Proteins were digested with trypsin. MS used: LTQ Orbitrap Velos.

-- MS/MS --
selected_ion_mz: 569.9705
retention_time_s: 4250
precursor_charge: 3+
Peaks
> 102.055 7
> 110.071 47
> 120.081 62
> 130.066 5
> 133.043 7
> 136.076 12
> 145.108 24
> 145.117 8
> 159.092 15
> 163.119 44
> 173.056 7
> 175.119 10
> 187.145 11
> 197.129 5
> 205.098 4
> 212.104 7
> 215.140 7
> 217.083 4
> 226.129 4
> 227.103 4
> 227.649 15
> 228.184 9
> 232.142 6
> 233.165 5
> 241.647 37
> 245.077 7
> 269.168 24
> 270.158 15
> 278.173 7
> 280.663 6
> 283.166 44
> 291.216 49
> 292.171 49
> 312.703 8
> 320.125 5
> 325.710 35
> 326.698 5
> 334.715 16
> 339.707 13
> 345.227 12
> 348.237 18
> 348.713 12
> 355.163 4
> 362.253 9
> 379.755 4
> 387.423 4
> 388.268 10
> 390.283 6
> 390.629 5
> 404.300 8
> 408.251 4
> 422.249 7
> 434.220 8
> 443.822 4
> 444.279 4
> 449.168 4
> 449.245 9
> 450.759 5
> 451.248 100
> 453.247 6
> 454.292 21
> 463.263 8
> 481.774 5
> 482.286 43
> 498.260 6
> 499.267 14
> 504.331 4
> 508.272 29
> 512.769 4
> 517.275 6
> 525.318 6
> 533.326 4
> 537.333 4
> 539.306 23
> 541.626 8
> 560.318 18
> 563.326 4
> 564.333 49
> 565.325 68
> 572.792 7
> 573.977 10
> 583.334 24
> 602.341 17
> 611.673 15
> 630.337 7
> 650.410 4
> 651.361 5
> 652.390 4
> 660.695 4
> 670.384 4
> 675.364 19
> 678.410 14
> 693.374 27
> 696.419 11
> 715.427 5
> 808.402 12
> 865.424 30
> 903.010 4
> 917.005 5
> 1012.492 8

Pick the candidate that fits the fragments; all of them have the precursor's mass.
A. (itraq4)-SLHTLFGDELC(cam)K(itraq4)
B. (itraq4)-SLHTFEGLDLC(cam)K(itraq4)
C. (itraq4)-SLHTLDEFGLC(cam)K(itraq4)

The answer is A.

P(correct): 99%
Ions assigned:
  102.055 imm. E
  110.071 imm. H
  120.081 imm. F
  133.043 imm. C(cam)
  173.056 int GD
  187.145 int TL-CO
  197.129 int TL-H2O
  205.098 int FG
  215.140 int TL
  217.083 int DE-CO
  226.129 y2(2+)
  232.142 b1
  241.647 b3(2+)
  245.077 int DE
  283.166 b4-H2O(2+)
  291.216 y1
  292.171 b4(2+)
  320.125 int FGD
  339.707 b5-H2O(2+)
  345.227 b2
  348.713 b5(2+)
  422.249 b6(2+)
  434.220 y2-NH3
  449.168 int FGDE
  450.759 b7(2+)
  451.248 y2
  454.292 a3
  482.286 b3
  499.267 b8-H2O(2+)
  508.272 b8(2+)
  564.333 y3
  565.325 b4-H2O
  572.792 b9(2+)
  583.334 b4
  675.364 y4-H2O
  678.410 b5-H2O
  693.374 y4
  696.419 b5
  808.402 y5
  865.424 y6
  1012.492 y7